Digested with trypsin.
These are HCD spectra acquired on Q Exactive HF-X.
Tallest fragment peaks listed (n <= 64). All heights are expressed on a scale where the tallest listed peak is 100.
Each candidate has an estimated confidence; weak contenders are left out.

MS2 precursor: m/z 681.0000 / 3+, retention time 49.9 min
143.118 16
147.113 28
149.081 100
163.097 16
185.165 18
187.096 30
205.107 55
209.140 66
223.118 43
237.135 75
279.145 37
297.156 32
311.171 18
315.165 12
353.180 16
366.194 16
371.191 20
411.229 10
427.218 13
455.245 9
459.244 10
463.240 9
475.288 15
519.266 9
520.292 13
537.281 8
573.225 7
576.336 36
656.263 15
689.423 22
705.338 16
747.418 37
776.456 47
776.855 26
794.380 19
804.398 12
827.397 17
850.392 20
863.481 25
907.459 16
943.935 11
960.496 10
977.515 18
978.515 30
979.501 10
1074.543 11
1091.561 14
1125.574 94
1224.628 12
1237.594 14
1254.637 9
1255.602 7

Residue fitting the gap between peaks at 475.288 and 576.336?
Measured gap 101.048 versus residue mass 101.048: a match to threonine (T).

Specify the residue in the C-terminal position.
Lysine, symbol K.

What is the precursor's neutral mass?
2039.978 Da = 3 × (m/z − 1.00728).

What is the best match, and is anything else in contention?
* NSEQNTIYNNSSITNTIK, 99%

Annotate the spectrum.
- 147.11: y1
- 475.29: y4
- 537.28: y10-H2O²⁺
- 573.23: b5
- 576.34: y5
- 656.26: b6-H2O
- 689.42: y6
- 776.46: y7
- 863.48: y8
- 960.50: y9-NH3
- 977.52: y9
- 1074.54: y10-NH3
- 1091.56: y10
- 1237.59: y11-NH3
- 1254.64: y11